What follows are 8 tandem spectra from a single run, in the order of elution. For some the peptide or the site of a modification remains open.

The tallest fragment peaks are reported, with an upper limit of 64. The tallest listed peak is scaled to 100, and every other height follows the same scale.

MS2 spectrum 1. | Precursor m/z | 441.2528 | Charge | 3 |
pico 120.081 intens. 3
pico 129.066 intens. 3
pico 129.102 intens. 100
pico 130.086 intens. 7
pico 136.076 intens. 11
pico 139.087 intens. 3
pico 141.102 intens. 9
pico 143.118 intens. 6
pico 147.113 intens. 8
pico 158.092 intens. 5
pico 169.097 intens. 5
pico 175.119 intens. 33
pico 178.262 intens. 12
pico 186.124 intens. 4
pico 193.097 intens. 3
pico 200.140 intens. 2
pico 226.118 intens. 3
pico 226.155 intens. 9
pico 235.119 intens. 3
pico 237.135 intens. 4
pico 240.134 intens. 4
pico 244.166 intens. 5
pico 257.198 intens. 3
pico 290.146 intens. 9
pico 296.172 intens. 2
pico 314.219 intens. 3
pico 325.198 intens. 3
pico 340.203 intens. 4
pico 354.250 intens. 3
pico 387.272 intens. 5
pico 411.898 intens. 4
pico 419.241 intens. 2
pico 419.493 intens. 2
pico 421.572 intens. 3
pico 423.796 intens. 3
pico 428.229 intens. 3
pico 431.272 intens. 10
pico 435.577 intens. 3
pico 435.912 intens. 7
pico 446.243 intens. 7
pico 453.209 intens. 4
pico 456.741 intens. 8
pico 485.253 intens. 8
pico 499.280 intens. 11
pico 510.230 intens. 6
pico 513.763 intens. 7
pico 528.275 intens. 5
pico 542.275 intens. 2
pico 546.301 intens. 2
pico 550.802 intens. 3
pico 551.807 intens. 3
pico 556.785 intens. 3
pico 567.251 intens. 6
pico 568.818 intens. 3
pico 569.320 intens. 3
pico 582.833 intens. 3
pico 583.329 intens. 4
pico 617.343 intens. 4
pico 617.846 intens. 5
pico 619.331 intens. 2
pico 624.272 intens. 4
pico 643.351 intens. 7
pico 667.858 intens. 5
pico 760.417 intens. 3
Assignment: APRPTRPDK(+57.02)AR (prob. 0.75); or something unlisted (prob. 0.25)
Interpreted peaks: 141.102: a2, 158.092: y1-NH3, 169.097: b2, 175.119: y1, 325.198: b3, 340.203: b6++, 431.272: y3, 435.577: precursor-NH3+++, 446.243: b8++, 499.280: y8++, 546.301: y4, 568.818: y9-NH3++, 569.320: y9-NH3++ 13C, 617.343: y10-NH3++, 617.846: y10-NH3++ 13C, 643.351: y5

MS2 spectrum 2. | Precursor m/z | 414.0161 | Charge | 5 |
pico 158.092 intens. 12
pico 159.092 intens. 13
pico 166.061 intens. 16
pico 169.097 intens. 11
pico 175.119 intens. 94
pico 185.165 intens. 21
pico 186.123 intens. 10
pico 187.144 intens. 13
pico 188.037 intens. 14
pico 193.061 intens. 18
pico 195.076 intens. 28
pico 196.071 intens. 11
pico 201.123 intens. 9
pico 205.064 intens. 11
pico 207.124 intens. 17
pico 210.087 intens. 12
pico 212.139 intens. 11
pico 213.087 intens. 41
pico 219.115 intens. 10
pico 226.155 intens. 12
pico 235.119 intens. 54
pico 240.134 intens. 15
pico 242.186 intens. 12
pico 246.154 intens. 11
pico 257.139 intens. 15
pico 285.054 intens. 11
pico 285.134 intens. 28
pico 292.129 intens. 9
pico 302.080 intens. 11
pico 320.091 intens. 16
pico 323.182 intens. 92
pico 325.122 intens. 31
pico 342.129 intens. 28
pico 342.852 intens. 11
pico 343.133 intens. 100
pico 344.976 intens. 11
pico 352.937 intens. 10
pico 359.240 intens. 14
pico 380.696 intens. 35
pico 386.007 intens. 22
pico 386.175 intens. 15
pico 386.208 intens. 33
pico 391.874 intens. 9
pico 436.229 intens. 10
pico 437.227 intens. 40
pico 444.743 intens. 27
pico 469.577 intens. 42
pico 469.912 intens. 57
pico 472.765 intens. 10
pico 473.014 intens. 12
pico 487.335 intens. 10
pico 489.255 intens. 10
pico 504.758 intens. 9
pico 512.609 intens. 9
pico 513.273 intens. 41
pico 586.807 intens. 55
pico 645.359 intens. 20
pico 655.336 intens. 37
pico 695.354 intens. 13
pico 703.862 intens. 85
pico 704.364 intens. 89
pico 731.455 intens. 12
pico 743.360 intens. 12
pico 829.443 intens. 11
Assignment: N(+0.98)GM(+15.99)VLKPHFHKDWQRR (prob. 0.98)
Calculated mass: 2065.0428 Da
Mass error: +0.6 ppm
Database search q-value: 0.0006
Organism: Homo sapiens
Stretches of unproven order: N1-M3, V4-K6, W13-R15
Interpreted peaks: 158.092: y1-NH3, 159.092: W immonium, 175.119: y1, 205.064: internal GM(+15.99), 207.124: internal PH-CO, 226.155: internal KP, 235.119: internal PH, 242.186: internal LK, 257.139: internal HF-CO, 285.134: internal HF, 302.080: b3-H2O, 320.091: b3, 323.182: y4++, 380.696: y5++, 436.229: b11+++, 437.227: y9+++, 444.743: y6++, 469.577: y10+++, 469.912: y10+++ 13C, 504.758: y7-NH3++, 513.273: y7++, 586.807: y8++, 645.359: y4, 655.336: y9++, 695.354: y10-NH3++, 703.862: y10++, 704.364: y10++ 13C, 743.360: y5-NH3

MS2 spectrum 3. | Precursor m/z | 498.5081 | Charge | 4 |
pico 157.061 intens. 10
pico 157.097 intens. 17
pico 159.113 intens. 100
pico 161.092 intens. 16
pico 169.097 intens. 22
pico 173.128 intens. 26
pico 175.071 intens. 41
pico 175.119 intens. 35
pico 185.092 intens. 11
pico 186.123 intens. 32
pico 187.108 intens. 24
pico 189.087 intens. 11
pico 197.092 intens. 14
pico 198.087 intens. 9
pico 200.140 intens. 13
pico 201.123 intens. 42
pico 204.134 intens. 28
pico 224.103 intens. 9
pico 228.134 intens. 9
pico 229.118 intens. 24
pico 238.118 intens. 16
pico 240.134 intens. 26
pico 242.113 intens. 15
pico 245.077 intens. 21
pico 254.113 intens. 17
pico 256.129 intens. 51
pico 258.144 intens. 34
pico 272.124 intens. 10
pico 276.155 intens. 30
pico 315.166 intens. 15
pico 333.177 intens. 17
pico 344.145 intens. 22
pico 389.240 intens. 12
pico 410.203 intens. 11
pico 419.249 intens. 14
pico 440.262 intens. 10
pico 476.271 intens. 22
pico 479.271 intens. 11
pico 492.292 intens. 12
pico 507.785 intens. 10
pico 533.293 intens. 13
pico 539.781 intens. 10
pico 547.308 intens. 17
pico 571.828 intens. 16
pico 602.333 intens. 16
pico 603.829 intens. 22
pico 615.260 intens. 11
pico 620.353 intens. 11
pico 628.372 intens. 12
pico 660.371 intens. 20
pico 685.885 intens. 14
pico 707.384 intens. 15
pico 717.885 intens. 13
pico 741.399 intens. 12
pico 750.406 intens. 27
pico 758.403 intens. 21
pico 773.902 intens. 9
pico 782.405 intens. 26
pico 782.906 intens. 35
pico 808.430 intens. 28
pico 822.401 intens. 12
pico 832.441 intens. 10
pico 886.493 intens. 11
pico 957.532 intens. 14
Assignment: GPSSVEDIKAK(+57.02)M(+15.99)QASIEK (prob. 0.65); or GPSSVEDIK(+57.02)AKM(+15.99)QASIEK (prob. 0.05); or something unlisted (prob. 0.30)
Interpreted peaks (best match): 224.103: b3-H2O, 242.113: b3, 254.113: internal PSS-H2O, 258.144: y2-H2O, 272.124: internal PSS, 276.155: y2, 344.145: internal VED, 389.240: y3, 410.203: b5-H2O, 476.271: y4, 507.785: y9-CH4SO++, 539.781: y9++, 547.308: y5, 571.828: y10-CH4SO++, 603.829: y10++, 615.260: internal PSSVED, 628.372: y11-CH4SO++, 660.371: y11++, 685.885: y12-CH4SO++, 717.885: y12++, 750.406: y13-CH4SO++, 758.403: y7-CH4SO, 782.405: y13++, 782.906: y13++ 13C, 822.401: y7

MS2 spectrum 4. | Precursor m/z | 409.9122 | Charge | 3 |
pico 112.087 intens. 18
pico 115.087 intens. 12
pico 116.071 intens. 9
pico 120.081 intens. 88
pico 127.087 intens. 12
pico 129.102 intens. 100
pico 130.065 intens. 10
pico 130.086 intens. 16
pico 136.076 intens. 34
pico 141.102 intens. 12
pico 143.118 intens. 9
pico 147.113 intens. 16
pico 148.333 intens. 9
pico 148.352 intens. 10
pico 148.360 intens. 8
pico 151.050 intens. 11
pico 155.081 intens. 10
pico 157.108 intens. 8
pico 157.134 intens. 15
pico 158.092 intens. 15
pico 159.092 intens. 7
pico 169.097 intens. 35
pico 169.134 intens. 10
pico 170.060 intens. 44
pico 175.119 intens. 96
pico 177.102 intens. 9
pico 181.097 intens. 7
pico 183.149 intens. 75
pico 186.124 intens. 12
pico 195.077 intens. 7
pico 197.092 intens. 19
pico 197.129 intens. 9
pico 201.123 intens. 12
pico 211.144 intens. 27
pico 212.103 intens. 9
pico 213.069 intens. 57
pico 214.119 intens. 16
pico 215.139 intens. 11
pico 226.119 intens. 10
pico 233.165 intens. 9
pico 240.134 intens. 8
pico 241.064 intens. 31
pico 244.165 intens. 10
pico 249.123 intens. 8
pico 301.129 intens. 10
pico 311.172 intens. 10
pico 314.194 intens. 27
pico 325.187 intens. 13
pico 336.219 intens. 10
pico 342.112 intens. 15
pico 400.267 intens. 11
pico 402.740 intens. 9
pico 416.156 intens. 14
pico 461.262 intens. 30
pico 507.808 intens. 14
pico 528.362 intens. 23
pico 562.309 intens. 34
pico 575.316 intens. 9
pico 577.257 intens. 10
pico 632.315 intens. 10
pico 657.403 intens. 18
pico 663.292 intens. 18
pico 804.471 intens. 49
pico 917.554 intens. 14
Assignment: VNPLFEKRPK (prob. 0.99)
Calculated mass: 1226.7135 Da
Mass error: +1.0 ppm
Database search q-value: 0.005
Organism: Homo sapiens
Stretches of unproven order: V1-N2
Interpreted peaks: 112.087: R-NH3 immonium, 120.081: F immonium, 129.102: y1-H2O, 130.086: y1-NH3, 147.113: y1, 186.124: a2, 197.092: b2-NH3, 214.119: b2, 244.165: y2, 311.172: b3, 325.187: internal NPL, 400.267: y3, 402.740: y6++, 507.808: y8++, 528.362: y4, 657.403: y5, 804.471: y6, 917.554: y7

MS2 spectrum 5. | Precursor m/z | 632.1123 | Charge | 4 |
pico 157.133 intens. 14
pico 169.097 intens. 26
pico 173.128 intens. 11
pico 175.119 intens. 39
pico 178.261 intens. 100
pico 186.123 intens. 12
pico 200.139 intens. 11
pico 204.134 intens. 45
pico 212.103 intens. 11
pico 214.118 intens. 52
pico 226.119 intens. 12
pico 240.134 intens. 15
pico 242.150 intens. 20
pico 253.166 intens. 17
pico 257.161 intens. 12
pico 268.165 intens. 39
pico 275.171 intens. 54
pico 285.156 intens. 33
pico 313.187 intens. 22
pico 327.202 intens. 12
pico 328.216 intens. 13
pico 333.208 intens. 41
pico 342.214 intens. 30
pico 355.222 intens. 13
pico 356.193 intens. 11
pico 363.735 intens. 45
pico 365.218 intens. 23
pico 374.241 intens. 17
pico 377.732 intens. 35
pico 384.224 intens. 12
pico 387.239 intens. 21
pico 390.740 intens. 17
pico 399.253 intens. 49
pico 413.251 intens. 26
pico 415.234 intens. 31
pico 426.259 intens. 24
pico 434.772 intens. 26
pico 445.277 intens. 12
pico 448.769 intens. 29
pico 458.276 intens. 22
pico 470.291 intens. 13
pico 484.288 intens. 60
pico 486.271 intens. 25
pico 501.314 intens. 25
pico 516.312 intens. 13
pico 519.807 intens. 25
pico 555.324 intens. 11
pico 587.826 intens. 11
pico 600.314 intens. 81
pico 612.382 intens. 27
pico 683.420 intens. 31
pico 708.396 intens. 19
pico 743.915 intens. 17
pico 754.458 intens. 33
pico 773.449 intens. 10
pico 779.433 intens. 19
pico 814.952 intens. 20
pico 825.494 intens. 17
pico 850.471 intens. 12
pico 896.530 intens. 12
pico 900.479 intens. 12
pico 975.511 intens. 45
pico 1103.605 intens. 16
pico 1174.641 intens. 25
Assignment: not identified

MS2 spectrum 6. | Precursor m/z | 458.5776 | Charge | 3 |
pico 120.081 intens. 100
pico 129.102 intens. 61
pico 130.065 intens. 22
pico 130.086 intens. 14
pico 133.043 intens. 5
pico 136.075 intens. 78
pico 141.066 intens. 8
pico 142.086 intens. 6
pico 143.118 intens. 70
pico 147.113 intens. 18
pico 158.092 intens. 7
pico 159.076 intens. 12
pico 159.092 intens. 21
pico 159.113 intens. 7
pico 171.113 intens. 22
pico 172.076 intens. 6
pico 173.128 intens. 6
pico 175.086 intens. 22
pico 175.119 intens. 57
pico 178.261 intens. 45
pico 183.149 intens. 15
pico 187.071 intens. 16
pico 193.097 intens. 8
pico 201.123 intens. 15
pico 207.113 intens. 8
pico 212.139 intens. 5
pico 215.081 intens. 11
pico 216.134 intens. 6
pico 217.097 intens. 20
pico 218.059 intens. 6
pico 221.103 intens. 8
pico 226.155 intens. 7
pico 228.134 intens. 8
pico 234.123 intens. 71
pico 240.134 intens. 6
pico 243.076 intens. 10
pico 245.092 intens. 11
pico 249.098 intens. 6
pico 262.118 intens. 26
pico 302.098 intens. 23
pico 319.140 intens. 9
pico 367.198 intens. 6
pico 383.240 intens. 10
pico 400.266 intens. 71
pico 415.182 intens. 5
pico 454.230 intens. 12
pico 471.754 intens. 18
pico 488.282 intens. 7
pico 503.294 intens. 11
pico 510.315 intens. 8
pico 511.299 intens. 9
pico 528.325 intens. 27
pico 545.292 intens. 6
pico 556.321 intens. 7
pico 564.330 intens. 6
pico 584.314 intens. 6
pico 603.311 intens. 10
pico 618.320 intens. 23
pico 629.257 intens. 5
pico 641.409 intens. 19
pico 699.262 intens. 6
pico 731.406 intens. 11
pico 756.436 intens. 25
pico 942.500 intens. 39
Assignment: NFGIGQ(+0.98)DIQPKR (prob. 0.98)
Calculated mass: 1372.7099 Da
Mass error: +0.8 ppm
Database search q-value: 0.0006
Organism: Homo sapiens
Stretches of unproven order: N1-F2, G5-Q6, P10-K11
Interpreted peaks: 120.081: F immonium, 143.118: internal GI-CO, 158.092: y1-NH3, 159.076: internal GQ(+0.98)-CO, 171.113: internal GI, 175.119: y1, 187.071: internal GQ(+0.98), 226.155: internal PK, 228.134: internal GIG, 234.123: a2, 245.092: b2-NH3, 262.118: b2, 302.098: internal GQ(+0.98)D, 319.140: b3, 383.240: y3-NH3, 400.266: y3, 415.182: internal IGQ(+0.98)D, 454.230: internal DIQP, 471.754: y8++, 510.315: y4-H2O, 511.299: y4-NH3, 528.325: y4, 641.409: y5, 756.436: y6, 942.500: y8

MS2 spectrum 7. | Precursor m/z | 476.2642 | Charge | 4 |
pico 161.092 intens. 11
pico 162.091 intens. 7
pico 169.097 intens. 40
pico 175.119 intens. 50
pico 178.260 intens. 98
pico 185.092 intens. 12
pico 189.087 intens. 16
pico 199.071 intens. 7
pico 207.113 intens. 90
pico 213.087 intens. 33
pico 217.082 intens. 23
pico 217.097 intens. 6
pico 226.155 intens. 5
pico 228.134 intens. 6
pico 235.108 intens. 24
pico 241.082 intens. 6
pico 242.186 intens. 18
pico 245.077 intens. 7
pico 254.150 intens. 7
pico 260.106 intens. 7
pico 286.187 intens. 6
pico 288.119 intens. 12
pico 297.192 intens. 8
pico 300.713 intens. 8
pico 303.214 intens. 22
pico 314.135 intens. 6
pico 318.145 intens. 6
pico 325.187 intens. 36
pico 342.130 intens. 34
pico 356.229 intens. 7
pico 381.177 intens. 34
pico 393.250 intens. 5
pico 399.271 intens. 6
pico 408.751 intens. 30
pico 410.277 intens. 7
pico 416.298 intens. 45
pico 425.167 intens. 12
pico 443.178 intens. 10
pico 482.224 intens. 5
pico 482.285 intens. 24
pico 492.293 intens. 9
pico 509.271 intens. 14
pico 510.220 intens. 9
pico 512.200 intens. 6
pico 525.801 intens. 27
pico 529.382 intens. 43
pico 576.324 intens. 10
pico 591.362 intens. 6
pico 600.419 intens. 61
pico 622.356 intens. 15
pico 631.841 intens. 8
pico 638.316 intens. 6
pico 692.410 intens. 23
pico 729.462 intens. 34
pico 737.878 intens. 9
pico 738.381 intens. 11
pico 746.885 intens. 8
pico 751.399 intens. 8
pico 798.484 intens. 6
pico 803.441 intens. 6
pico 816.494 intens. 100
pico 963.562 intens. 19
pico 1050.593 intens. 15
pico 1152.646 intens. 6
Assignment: VK(+14.02)PAPDETSFSEALLKR (prob. 0.85); or something unlisted (prob. 0.15)
Calculated mass: 1901.0258 Da
Mass error: +1.0 ppm
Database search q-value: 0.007
Organism: Homo sapiens
Stretches of unproven order: V1-K2, P3-A4, P5-D6
Interpreted peaks: 161.092: internal TS-CO, 169.097: internal PA, 175.119: y1, 185.092: internal PD-CO, 189.087: internal TS, 199.071: internal SE-H2O, 207.113: internal SF-CO, 213.087: internal PD, 217.082: internal SE, 217.097: internal SF-H2O, 235.108: internal SF, 242.186: b2, 245.077: internal DE, 286.187: y2-NH3, 288.119: internal SEA, 300.713: y5++, 303.214: y2, 342.130: internal PDE, 356.229: y6-H2O++, 381.177: internal PAPD, 393.250: b4-NH3, 399.271: y3-NH3, 408.751: y7++, 410.277: b4, 416.298: y3, 443.178: internal PDET, 482.285: y8++, 510.220: internal PAPDE, 525.801: y9++, 529.382: y4, 576.324: y10++, 600.419: y5, 622.356: b6, 631.841: y11-H2O++, 729.462: y6, 737.878: y13-H2O++, 738.381: y13-H2O++ 13C, 746.885: y13++, 751.399: b7, 798.484: y7-H2O, 816.494: y7, 963.562: y8, 1050.593: y9

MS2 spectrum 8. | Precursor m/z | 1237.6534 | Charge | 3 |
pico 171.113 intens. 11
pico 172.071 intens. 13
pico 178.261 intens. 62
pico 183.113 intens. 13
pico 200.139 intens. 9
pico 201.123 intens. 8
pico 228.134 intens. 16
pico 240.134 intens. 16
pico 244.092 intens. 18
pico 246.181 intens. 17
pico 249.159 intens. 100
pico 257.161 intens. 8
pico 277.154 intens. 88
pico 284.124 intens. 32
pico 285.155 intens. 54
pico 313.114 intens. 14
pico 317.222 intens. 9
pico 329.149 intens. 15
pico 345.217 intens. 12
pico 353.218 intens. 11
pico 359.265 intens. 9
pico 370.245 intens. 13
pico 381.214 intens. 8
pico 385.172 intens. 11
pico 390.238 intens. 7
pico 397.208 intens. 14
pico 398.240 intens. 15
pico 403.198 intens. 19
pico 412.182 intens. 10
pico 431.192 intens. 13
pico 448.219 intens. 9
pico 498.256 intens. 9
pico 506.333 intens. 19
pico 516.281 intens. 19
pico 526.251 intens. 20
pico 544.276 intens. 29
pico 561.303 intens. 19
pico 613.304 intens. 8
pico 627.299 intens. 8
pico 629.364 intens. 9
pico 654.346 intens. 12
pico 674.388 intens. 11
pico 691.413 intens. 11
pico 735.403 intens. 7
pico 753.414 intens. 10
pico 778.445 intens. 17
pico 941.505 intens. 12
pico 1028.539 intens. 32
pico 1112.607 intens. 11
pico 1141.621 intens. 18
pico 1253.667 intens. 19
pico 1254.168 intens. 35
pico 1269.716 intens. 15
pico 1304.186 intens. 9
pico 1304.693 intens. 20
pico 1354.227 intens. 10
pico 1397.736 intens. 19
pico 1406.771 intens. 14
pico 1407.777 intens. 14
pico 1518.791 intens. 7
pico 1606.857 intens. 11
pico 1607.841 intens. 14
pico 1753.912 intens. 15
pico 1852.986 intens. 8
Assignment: LYIGNLNESVTPADLEKVFAEHKISYSGQFLVK isolated at M+1 (prob. 0.98)
Calculated mass: 3708.9403 Da
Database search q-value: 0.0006
Organism: Homo sapiens
Stretches of unproven order: L1-Y2, G4-N5, N7-V10, P12-K17, A20-E21, G28-Q29, V32-K33
Interpreted peaks: 171.113: internal IG, 172.071: internal GN, 183.113: internal VT-H2O, 200.139: internal NL-CO, 201.123: internal VT, 228.134: internal NL, 244.092: internal NE, 246.181: y2, 249.159: a2, 277.154: b2, 284.124: internal PAD, 285.155: internal IGN, 359.265: y3, 381.214: y7-NH3++, 385.172: internal TPAD, 390.238: b3, 397.208: internal PADL, 398.240: internal IGNL, 448.219: internal YIGN, 506.333: y4, 526.251: internal PADLE, 544.276: b5-NH3, 561.303: b5, 654.346: internal PADLEK, 674.388: b6, 691.413: y6, 778.445: y7, 941.505: y8, 1028.539: y9, 1141.621: y10, 1253.667: y22++, 1254.168: y22++ 13C, 1269.716: y11, 1304.186: y23++, 1304.693: y23++ 13C, 1406.771: y12, 1407.777: y12 13C, 1518.791: y27++, 1606.857: y14, 1753.912: y15, 1852.986: y16

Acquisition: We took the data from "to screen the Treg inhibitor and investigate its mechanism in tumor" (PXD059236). Sample source (organism): Homo sapiens. Sample conditions: strain: HEK293T expressing RUNX1-Clu-Myc; genotype: overexpression of RUNX1-Clu-Myc; treatment: MG132 then Lanatoside C; dose: MG132 5 µM; time: MG132 1 h, then Lanatoside C 6 h. Proteins were proteolysed with trypsin. Mass spectrometer Orbitrap Fusion Lumos, fragmentation HCD.